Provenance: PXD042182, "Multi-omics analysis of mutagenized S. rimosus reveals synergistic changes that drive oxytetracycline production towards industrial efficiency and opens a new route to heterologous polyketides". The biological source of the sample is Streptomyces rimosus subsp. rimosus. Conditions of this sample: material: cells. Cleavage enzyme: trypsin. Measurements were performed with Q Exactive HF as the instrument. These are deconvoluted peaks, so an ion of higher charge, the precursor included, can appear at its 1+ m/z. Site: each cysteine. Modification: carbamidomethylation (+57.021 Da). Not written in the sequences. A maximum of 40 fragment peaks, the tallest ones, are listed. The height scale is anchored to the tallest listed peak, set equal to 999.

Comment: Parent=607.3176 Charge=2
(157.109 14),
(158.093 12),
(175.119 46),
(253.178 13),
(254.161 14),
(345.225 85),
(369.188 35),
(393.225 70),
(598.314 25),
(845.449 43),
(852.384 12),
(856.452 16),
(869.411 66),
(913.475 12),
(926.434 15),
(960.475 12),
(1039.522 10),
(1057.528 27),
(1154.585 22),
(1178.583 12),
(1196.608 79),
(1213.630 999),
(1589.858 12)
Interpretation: RPDSGAGLDGLR
Estimated probability: 0.99
Close rivals: -
Modified residues: none; Chemical formula: C49H84N18O18; Calculated mass: 1212.6211 Da; Precursor mass error: -0.4 ppm; Share of listed intensity explained: 86%; Bonds covered: 6 of 11; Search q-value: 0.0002; Taxon: Streptomyces rimosus; Measured neutral mass: 1212.621 Da; Residues whose order the peaks leave open: S4-D9
Ions assigned:
157.109,y1-H2O
158.093,y1-NH3
175.119,y1
254.161,b2
345.225,y3
369.188,b3
598.314,precursor-H2O++
845.449,y9
852.384,b9-NH3
869.411,b9
926.434,b10
960.475,y10
1039.522,b11
1057.528,y11
1213.630,precursor